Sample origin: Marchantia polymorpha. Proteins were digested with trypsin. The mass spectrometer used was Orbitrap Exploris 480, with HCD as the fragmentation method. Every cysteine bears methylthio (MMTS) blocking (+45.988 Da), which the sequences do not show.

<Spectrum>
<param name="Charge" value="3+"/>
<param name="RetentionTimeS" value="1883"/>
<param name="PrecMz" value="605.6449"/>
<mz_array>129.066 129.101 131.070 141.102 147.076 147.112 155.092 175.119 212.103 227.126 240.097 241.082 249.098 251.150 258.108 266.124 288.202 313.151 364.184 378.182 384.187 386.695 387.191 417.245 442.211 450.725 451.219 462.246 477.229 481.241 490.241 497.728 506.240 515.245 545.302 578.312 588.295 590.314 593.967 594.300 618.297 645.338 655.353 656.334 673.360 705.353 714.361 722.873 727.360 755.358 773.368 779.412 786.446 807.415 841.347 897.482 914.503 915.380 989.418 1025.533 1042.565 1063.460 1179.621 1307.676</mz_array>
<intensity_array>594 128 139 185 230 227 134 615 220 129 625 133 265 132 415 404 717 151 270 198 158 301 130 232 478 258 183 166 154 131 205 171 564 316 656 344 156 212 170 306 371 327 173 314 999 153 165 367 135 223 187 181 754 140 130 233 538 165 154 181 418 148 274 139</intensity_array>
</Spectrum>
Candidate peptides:
* EQLHQHQQLQQEIR - 99%
Mods: none | Elemental formula: C76H123N27O25 | Theoretical neutral mass: 1813.9183 Da | Mass error: -3.0 ppm | Intensity explained: 67% | Stretches of unproven order: E1-Q2
Fragment ions: 673.36 (y(5)); 786.45 (y(6)); 288.20 (y(2)); 545.30 (y(4)); 240.10 (b(2)-18); 175.12 (y(1)); 506.24 (b(8)-18(2+)); 914.50 (y(7)); 442.21 (b(7)-18(2+)); 1042.57 (y(8)); 258.11 (b(2)); 266.12 (internal-HQ); 618.30 (b(5)-18); 722.87 (y(11)(2+)); 645.34 (y(10)-18(2+)); 515.25 (b(8)(2+)); 656.33 (y(5)-17); 1179.62 (y(9)); 897.48 (y(7)-17); 417.25 (y(3)); 755.36 (b(6)-18); 590.31 (y(9)(2+)); 490.24 (b(4)-18); 378.18 (b(6)-18(2+)); 773.37 (b(6)); 451.22 (b(7)(2+)); 1025.53 (y(8)-17); 779.41 (y(12)(2+)); 655.35 (y(5)-18); 714.36 (y(11)-17(2+)); 1307.68 (y(10)); 241.08 (b(2)-17); 251.15 (internal-LH); 387.19 (b(6)(2+))